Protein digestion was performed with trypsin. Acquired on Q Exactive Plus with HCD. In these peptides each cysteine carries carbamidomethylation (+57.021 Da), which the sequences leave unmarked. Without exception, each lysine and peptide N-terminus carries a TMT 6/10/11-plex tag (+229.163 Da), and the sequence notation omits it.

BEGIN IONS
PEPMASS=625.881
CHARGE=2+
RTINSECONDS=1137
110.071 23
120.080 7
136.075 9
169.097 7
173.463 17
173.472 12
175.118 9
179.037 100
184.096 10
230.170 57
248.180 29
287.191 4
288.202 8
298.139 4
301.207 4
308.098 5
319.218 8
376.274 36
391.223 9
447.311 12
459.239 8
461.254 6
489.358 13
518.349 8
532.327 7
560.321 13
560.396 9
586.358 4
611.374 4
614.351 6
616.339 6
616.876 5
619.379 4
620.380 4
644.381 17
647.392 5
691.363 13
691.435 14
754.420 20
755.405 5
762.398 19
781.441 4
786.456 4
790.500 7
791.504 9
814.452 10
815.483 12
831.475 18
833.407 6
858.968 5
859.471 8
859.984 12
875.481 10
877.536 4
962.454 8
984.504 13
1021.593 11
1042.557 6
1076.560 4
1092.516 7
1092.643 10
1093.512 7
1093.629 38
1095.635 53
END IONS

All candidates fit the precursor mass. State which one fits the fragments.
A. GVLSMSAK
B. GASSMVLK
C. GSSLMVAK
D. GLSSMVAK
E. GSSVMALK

E, sequence GSSVMALK. The matched b and y ions number 4 for A, 5 for B, 7 for C, 4 for D and 12 for E.

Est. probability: 99%
Fragment annotation: {"cleaved tag": 230.17, "y1": 376.27, "b6": 762.40, "y4": 691.44, "b5": 691.36, "b4": 560.32, "y2": 489.36, "b7": 875.48, "y3": 560.40, "y5": 790.50, "a4": 532.33, "b3": 461.25, "precursor-H2O²⁺": 616.88, "b1": 287.19, "y6": 877.54}